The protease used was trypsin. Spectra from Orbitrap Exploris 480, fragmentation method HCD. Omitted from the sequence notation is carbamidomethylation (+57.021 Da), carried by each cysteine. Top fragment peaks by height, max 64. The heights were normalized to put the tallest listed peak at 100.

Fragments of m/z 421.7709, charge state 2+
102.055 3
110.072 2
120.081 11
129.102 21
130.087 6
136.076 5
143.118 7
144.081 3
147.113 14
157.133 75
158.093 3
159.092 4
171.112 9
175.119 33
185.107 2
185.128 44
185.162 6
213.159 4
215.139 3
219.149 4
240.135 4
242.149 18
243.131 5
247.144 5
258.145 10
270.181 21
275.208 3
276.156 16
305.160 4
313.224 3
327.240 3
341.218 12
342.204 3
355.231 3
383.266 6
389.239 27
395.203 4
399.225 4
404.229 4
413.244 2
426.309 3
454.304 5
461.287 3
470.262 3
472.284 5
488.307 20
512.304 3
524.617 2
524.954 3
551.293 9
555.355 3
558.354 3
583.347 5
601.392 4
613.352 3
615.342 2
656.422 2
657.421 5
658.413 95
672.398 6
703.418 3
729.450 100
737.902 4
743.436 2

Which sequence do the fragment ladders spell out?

Given a precursor m/z of 421.7709 and a charge of 2+, the neutral mass equals 841.527 Da.

y ladder, starting at 19.018 for water plus a proton, read from the C-terminus:
y1 147.113: +128.095 = K
y2 276.156: +129.043 = E
y3 389.239: +113.083 = L/I
y4 488.307: +99.068 = V
y5 601.392: +113.085 = L/I
y6 658.413: +57.021 = G
y7 729.450: +71.037 = A
Taking the last y ion from MH+ leaves 113.08 = L/I

b ions: N-terminus first, starting mass one proton (1.007):
b2 185.128: +184.121 = perhaps A + L/I (order unknown)
b3 242.149: +57.021 = G
b4 355.231: +113.082 = L/I
b5 454.304: +99.073 = V
Last b -> MH+ - H2O (whole peptide): 370.22 = unidentified residues

Peptide matched to the spectrum: IAGIVLEK, computed mass 841.527 Da. These steps cannot tell L from I.

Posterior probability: 99%
Identified fragments: y1 at 147.11; y2 at 276.16; y3 at 389.24; y4 at 488.31; y5 at 601.39; y6 at 658.41; y7 at 729.45; b2 at 185.13; b3 at 242.15; b4 at 355.23; b5 at 454.30; y1-H2O at 129.10; y1-NH3 at 130.09; y2-H2O at 258.15; a2 at 157.13; a4 at 327.24; a5 at 426.31; internal-GI-CO at 143.12; internal-GI at 171.11; internal-IV at 213.16; internal-GIV at 270.18; internal-AGIV at 341.22; internal-VLE at 342.20; internal-GIVL at 383.27; imm. E at 102.06